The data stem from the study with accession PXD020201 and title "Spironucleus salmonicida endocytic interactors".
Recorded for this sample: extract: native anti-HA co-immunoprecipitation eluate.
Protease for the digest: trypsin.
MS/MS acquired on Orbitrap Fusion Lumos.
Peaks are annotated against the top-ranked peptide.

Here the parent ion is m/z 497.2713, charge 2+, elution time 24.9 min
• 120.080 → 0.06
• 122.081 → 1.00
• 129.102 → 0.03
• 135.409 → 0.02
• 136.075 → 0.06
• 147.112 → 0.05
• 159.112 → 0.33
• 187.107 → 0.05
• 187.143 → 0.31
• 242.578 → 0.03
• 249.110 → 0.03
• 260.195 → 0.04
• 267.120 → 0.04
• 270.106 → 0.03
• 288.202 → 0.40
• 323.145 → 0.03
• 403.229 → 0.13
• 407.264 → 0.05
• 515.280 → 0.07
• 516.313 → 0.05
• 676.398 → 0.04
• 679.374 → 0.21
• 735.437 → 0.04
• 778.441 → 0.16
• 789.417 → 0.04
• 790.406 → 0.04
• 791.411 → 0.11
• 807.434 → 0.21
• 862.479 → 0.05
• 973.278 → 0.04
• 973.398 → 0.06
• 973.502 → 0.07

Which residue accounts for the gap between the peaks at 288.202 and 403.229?
Gap: 115.027 | Match: aspartate (D) | Residue mass: 115.027

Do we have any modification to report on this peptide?
The answer is no.

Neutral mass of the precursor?
By the relation M = (m/z − 1.00728) × 2, M is 992.528 Da.

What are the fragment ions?
y2 (288.20), y3 (403.23), y4 (516.31), y5 (679.37), y6 (807.43), b2 (187.11), y6-H2O (789.42), y6-NH3 (790.41), a2 (159.11), Y immonium (136.08)

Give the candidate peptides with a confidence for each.
SVQYLDLR
Confidence in the match: secure

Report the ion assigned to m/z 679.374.
m/z 679.374 is assigned as y5, that is, the last 5 residues (YLDLR), charge 1+.